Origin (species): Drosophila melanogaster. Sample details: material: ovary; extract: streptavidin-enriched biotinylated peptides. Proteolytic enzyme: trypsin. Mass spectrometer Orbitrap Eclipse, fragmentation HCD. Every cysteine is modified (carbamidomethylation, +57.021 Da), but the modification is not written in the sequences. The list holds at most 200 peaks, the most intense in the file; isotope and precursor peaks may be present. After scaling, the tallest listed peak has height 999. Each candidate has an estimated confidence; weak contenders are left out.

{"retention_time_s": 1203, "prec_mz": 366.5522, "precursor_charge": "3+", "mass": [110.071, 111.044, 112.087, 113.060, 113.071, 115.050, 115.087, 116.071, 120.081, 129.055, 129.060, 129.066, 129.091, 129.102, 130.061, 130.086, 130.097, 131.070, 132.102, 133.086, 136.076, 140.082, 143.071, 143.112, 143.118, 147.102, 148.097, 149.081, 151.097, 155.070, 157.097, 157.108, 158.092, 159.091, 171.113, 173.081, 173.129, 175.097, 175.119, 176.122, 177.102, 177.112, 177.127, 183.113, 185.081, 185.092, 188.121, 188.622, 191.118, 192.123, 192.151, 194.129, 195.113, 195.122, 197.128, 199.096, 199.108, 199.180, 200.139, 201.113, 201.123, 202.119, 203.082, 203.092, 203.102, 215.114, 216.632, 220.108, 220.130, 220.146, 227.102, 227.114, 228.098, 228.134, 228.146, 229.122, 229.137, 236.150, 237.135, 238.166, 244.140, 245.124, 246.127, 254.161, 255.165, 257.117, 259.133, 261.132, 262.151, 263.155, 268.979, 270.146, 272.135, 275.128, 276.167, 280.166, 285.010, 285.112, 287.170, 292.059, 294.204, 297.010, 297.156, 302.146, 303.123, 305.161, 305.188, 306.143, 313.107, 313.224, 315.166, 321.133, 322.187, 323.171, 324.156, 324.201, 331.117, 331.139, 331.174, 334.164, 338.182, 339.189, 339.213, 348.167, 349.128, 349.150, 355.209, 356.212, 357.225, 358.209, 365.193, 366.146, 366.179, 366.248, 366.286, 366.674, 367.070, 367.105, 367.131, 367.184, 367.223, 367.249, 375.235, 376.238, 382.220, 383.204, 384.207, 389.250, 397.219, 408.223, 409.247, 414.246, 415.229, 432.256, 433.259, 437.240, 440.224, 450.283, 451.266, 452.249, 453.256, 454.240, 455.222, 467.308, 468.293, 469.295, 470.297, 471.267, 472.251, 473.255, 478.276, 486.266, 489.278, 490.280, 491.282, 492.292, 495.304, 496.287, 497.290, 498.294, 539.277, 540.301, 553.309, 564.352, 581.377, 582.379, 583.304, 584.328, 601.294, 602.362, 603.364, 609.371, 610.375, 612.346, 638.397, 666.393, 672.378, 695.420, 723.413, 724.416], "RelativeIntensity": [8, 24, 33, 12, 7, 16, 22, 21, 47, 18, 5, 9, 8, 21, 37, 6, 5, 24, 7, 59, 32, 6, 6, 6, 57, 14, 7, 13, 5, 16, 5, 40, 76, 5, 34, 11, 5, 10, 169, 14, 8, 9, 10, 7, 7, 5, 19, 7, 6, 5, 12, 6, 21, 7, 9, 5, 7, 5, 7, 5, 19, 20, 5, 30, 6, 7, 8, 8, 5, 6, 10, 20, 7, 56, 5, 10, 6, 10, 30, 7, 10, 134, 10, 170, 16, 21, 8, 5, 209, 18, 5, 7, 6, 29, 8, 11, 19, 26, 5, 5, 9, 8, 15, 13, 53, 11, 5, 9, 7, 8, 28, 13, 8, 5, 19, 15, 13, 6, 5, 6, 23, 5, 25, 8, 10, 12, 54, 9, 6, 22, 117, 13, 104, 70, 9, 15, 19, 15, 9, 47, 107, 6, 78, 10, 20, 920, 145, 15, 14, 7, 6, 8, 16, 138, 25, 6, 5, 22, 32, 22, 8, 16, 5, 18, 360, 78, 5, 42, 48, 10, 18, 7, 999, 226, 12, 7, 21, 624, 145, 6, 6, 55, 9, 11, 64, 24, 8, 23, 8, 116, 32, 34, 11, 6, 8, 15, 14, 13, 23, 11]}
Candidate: RPQ[+0.9840]ILGGLSR (almost certain)
PTMs: deamidation on Q3 | Elemental formula: C47H84N16O14 | Error: -0.5 ppm | Share of listed intensity explained: 72% | Bonds covered: 8 of 9 | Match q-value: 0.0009 | Neutral mass: 1096.635 Da
Assignments:
immonium R-NH3 112.087
int(GG) 115.050
int(LG-CO) 143.118
y1-H2O 157.108
y1-NH3 158.092
int(LG) 171.113
int(LS-CO) 173.129
y1 175.119
y1 13C 176.122
int(LS-H2O) 183.113
y3++ 188.121
y3++ 13C 188.622
int(PQ[+0.9840]-CO) 199.108
int(LS) 201.123
y4++ 216.632
int(PQ[+0.9840]) 227.102
int(LGG) 228.134
int(LGG) 13C 229.137
b2-H2O 236.150
b2-NH3 237.135
y2-H2O 244.140
y2-NH3 245.124
y2-NH3 13C 246.127
b2 254.161
b2 13C 255.165
y2 262.151
y2 13C 263.155
b5++ 305.188
int(GGLS) 315.166
a3 355.209
a3 13C 356.212
y3-H2O 357.225
y3-NH3 358.209
y3 375.235
y3 13C 376.238
b3 383.204
b3 13C 384.207
y4-H2O 414.246
y4-NH3 415.229
y4 432.256
y4 13C 433.259
a4 468.293
a4 13C 469.295
a4 13C2 470.297
y5-NH3 472.251
y5-NH3 13C 473.255
b4-H2O 478.276
y5 489.278
y5 13C 490.280
y5 13C2 491.282
b4 496.287
b4 13C 497.290
b4 13C2 498.294
a5 581.377
a5 13C 582.379
y6 602.362
y6 13C 603.364
b5 609.371
b5 13C 610.375
a6 638.397
b6 666.393
a7 695.420
b7 723.413
b7 13C 724.416